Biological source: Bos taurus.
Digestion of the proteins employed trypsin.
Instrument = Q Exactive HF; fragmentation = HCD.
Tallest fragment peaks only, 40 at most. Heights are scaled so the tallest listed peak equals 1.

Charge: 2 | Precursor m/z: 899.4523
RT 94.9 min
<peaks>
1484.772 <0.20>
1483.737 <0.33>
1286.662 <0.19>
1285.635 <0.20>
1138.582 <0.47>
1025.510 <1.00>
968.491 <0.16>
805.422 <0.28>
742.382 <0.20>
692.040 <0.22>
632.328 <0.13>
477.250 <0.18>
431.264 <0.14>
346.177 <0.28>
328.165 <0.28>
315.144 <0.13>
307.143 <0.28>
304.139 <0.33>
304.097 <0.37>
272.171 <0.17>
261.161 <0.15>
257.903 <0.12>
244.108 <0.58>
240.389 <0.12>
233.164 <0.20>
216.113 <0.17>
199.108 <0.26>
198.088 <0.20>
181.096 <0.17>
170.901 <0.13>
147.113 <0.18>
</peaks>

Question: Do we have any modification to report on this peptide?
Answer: Yes. Modification entry: carbamidomethylation on C15.

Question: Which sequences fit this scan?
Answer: GWAPTFIGYSLQGLC[+57.0215]K
Confidence: 99%
Also possible: none

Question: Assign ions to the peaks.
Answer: 147.113: y1+; 307.143: y2+; 477.250: y4+; 805.422: y7+; 968.491: y8+; 1025.510: y9+; 1138.582: y10+; 1483.737: y13+; 742.382: y13++; 244.108: b2+; 315.144: b3+; 216.113: a2+; 181.096: int(PT-H2O); 199.108: int(PT); 233.164: int(FI-CO); 261.161: int(FI); 328.165: int(PTF-H2O); 346.177: int(PTF)

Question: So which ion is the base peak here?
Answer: The peak at m/z 1025.510 comes from y9+, that is, the last 9 residues (GYSLQGLCK), charge 1+.